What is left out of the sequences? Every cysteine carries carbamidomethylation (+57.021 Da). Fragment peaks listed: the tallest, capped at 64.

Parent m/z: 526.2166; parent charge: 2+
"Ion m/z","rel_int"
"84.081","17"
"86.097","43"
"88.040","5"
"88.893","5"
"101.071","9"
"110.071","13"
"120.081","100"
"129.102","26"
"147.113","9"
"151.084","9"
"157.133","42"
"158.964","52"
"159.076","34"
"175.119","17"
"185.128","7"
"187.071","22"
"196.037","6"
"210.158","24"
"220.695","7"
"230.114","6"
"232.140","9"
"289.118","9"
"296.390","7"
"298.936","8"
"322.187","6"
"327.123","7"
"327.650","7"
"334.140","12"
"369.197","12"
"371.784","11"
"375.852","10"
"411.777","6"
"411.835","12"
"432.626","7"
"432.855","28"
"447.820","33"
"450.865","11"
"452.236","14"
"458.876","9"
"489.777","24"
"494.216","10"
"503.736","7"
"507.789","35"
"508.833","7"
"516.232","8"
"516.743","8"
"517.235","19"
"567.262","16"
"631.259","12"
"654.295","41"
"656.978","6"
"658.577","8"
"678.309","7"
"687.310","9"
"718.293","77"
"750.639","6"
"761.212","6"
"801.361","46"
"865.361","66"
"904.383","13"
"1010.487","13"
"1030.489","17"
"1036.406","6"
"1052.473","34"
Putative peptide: DAFSDM[Oxidation]HGR, very high
Chemical formula: C42H62N14O16S
Precursor error: -0.2 ppm
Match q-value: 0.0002
Protein match: CoA-binding protein (NVIE_003120, A0A060HMT2)
Protein positions: 90-98
Organism: Nitrososphaera viennensis
Observed mass: 1050.419 Da
Residues the ladder does not order: D1-A2
Assignments: [(88.040, "a1"), (110.071, "imm H"), (120.081, "imm F"), (159.076, "a2"), (175.119, "y1"), (187.071, "b2"), (232.140, "y2"), (334.140, "b3"), (369.197, "y3"), (452.236, "y4-CH4SO"), (494.216, "parent-CH4SO^2"), (516.232, "y4"), (567.262, "y5-CH4SO"), (631.259, "y5"), (654.295, "y6-CH4SO"), (718.293, "y6"), (801.361, "y7-CH4SO"), (865.361, "y7")]

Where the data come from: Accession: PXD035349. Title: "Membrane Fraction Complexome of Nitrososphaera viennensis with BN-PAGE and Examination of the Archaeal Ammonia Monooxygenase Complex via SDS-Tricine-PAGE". Species of origin: Nitrososphaera viennensis EN76. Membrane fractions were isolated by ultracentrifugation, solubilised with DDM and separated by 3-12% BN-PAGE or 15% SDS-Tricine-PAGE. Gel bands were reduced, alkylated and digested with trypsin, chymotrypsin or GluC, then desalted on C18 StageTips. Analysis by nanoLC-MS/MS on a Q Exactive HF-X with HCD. Recorded for this sample: strain: EN76; material: membrane fraction; medium: freshwater medium with ammonium chloride and pyruvate; setting: continuous bioreactor culture; extract: n-dodecyl-beta-D-maltoside solubilised membrane proteins, gel bands. Protease: trypsin. Processing: isotope clusters collapsed and converted to charge 1; other peaks left as measured.